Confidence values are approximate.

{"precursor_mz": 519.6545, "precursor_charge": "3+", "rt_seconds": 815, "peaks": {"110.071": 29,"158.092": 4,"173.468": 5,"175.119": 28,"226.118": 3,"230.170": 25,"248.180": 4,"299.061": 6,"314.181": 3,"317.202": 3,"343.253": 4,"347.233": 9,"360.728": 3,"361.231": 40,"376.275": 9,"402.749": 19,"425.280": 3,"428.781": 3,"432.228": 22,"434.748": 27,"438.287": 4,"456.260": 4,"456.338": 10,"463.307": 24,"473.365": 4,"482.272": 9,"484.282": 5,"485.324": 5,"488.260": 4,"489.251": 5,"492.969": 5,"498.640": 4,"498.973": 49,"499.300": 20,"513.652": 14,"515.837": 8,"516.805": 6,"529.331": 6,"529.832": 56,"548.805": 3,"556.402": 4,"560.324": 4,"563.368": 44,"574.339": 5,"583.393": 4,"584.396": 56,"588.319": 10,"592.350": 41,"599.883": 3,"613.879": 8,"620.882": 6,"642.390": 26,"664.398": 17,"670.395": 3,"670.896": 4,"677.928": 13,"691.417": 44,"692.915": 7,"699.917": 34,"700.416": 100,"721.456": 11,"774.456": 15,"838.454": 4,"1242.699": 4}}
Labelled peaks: 529.83 is b6 2+; 563.37 is y9 2+; 175.12 is y1; 642.39 is b9 2+; 230.17 is intact tag; 432.23 is b2; 499.30 is y5; 513.65 is parent-H2O 3+; 588.32 is b4; 482.27 is y5-NH3; 613.88 is b8 2+; 620.88 is y10 2+; 489.25 is b3; 485.32 is y7 2+; 560.32 is a4; 158.09 is y1-NH3; 428.78 is y6 2+; 317.20 is b1; 314.18 is y3-NH3; 226.12 is int(PAG)
Best match: [TMT6plex]-SDGVLK[TMT6plex]PAGVR (99%)
Modified residues: a TMT 6/10/11-plex tag on the N-terminus and a TMT 6/10/11-plex tag on K6
Calculated mass: 1555.9452 Da
Intensity explained: 31%
Backbone bonds with an ion: 9 of 10
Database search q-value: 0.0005
Neutral mass: 1555.942 Da
Order not shown by the fragments: P7-A8

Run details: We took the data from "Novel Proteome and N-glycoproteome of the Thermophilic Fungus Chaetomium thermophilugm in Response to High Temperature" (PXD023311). The sample originates from Thermochaetoides thermophila. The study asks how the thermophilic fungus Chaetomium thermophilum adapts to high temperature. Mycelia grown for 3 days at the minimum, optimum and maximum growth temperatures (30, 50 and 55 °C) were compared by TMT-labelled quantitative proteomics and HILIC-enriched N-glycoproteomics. The sample: strain: CGMCC 3.17990; material: mycelium; medium: CCM medium; time: 3 days growth; temperature: 30, 50 and 55 °C mixed in one TMT set; fraction: 16. Proteolysis was carried out with trypsin. Spectra were recorded on Q Exactive Plus using HCD fragmentation.